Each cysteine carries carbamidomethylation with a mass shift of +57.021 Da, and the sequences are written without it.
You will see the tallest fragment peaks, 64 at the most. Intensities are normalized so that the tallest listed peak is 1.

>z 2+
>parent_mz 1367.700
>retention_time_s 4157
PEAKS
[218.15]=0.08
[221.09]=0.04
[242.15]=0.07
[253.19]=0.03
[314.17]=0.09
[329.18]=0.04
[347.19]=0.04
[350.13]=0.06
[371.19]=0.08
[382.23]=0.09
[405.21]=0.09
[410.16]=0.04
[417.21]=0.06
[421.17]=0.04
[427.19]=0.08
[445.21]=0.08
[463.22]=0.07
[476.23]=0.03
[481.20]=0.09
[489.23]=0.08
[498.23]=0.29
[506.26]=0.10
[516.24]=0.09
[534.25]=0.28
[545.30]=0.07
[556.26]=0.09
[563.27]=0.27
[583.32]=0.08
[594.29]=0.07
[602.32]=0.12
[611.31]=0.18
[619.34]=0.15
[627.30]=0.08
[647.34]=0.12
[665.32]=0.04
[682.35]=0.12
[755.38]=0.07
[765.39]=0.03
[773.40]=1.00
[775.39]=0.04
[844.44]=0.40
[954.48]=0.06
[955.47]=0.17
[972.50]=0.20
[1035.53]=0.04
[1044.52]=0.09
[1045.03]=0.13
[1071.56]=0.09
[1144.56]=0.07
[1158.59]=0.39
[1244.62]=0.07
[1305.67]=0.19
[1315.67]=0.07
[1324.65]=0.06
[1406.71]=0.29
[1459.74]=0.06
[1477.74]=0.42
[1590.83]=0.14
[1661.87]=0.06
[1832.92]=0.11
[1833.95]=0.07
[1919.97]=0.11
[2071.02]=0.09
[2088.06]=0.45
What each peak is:
- y2, 218.15
- y3, 347.19
- y4, 476.23
- y5, 563.27
- y7, 773.40
- y8, 844.44
- y9, 972.50
- y10, 1071.56
- y11, 1158.59
- y12, 1305.67
- y13, 1406.71
- y14, 1477.74
- y15, 1590.83
- y16, 1661.87
- y18, 1832.92
- y19, 1919.97
- y21, 2088.06
- y21^2, 1044.52
- b3, 314.17
- b5, 534.25
- b6, 647.34
- b12, 1144.56
- y3-H2O, 329.18
- y7-H2O, 755.38
- y9-H2O, 954.48
- y9-NH3, 955.47
- y14-H2O, 1459.74
- y21-NH3, 2071.02
- y21-H2O^2, 1035.53
- b5-H2O, 516.24
- a5, 506.26
- a6, 619.34
- int(YG), 221.09
- int(EYG), 350.13
- int(PASGN), 427.19
- int(LEYG), 463.22
- int(PASGNA), 498.23
- int(PISEE), 556.26
- int(PISEEA), 627.30
- y21^2 13C, 1045.03
Ranked matches:
  ALEYGLPASGNAIATFSVQAPISEEAK | near certain
PTMs: none
Explained intensity: 79%
Backbone bonds with an ion: 19 of 26
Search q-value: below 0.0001
Organism: Phaeodactylum tricornutum
Measured neutral mass: 2733.385 Da
Residues whose order the peaks leave open: A1-E3, Y4-G5, P7-A8, G10-N11, P21-I22, A26-K27

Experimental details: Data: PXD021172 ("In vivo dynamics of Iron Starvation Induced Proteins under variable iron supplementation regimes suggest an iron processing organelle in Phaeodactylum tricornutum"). Source organism: Phaeodactylum tricornutum. Digested with trypsin. Source instrument: Q Exactive Plus.